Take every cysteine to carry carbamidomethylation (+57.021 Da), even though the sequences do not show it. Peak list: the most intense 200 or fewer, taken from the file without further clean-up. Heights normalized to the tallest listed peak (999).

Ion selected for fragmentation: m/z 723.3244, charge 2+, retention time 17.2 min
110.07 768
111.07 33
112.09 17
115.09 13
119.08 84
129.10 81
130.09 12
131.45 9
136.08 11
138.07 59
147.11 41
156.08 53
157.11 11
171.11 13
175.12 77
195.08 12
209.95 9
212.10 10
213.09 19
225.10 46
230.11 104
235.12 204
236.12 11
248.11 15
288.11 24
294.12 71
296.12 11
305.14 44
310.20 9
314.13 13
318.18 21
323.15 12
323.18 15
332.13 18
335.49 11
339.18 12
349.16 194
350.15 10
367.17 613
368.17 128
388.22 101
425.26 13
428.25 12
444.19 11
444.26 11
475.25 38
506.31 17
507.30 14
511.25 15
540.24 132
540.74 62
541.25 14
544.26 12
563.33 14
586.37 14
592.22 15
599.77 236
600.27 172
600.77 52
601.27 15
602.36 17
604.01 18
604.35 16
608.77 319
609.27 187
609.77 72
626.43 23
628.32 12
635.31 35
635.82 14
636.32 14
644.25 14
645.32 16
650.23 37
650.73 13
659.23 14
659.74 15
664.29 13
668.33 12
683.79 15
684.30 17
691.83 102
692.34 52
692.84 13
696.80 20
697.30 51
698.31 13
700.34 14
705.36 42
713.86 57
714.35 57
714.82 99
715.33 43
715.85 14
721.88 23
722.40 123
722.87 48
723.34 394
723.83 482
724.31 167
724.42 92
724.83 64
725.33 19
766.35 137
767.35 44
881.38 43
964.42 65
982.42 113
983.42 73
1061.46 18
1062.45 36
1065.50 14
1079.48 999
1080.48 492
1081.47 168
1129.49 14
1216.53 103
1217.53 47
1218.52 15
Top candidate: TQHPTDMNATSSR (99%)
PTMs: none
Theoretical neutral mass: 1444.6365 Da
Mass error: -1.6 ppm
Bonds covered: 7 of 12
From protein: Kinesin-like protein KIF18A (KIF18A, Q8NI77)
Protein positions: 215-227
Annotated peaks: 110.07 Imm-H, 111.07 Imm-H isotope, 112.09 Imm-R-NH3, 157.11 y1-H2O, 175.12 y1, 212.10 b2-H2O, 213.09 b2-NH3, 230.11 b2, 235.12 HP internal, 236.12 HP internal isotope, 296.12 PTD-H2O internal, 314.13 PTD internal, 339.18 a3, 349.16 b3-H2O, 350.15 b3-NH3, 367.17 b3, 368.17 b3 isotope, 540.24 y10++, 540.74 y10++ isotope, 599.77 y11-H2O++, 600.27 y11-H2O++ isotope, 600.77 y11-H2O++ 2nd isotope, 601.27 y11-H2O++ 3rd isotope, 608.77 y11++, 609.27 y11++ isotope, 609.77 y11++ 2nd isotope, 635.31 y6, 664.29 y12-NH3++, 766.35 y7, 767.35 y7 isotope, 881.38 y8, 964.42 y9-H2O, 982.42 y9, 983.42 y9 isotope, 1061.46 y10-H2O, 1062.45 y10-NH3, 1079.48 y10, 1080.48 y10 isotope, 1081.47 y10 2nd isotope, 1216.53 y11, 1217.53 y11 isotope, 1218.52 y11 2nd isotope

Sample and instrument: Organism: Homo sapiens. Sample details: strain: K562; treatment: none (nuclear proteome); extract: nuclear extract, FASP digest; method: label-free, SAX fractionation; fraction: SAX pH 11. Proteolysis: trypsin. Frag. method: HCD.